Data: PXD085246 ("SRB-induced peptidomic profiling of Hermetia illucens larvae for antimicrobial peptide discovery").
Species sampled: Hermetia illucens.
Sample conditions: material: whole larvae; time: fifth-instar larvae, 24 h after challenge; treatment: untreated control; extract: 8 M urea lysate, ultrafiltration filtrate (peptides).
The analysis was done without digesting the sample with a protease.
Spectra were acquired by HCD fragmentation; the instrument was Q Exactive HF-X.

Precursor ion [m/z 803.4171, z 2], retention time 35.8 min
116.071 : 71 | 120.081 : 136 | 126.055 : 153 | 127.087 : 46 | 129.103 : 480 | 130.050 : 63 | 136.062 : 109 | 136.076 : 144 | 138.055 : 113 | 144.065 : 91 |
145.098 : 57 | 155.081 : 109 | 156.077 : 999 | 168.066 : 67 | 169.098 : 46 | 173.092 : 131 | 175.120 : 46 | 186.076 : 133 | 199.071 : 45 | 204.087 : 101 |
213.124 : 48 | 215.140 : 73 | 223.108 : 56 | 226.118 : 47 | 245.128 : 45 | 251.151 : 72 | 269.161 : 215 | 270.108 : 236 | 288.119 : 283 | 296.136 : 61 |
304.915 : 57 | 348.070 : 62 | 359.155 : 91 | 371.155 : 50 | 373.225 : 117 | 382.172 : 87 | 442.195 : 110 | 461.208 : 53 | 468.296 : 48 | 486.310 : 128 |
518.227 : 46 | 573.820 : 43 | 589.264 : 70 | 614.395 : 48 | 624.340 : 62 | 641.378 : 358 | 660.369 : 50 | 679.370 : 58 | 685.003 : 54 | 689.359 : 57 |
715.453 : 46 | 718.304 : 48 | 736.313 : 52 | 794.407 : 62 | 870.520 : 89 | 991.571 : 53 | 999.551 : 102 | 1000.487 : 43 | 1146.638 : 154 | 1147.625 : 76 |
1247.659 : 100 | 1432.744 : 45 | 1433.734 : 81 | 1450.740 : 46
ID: ATDATFETKPFKLH
Confidence: confident
Formula: C74H112N18O22 | Monoisotopic mass: 1604.8199 Da | Share of listed intensity explained: 58% | Protein: Pyruvate dehydrogenase E1 component subunit alpha (HERILL_LOCUS10491, A0A7R8UVB8) | Residues: 31-44 | Organism: Hermetia illucens | Stretches of unproven order: A1-T2, T8-K9, P10-K12
Fragment matches: Imm-F at 120.081, a2 at 145.098, b2-18 at 155.081, y1 at 156.077, b2 at 173.092, int(PF) at 245.128, y2-18 at 251.151, y2 at 269.161, b3-18 at 270.108, b3 at 288.119, b4 at 359.155, int(KPF) at 373.225, b5-18 at 442.195, int(PFKL) at 486.310, y9^2 at 573.820, b6-18 at 589.264, y10^2 at 624.340, y5 at 641.378, b7-18 at 718.304, b7 at 736.313, precursor-18^2 at 794.407, y7 at 870.520, y8 at 999.551, y9 at 1146.638, y10 at 1247.659, b13-18 at 1432.744, y12 at 1433.734, b13 at 1450.740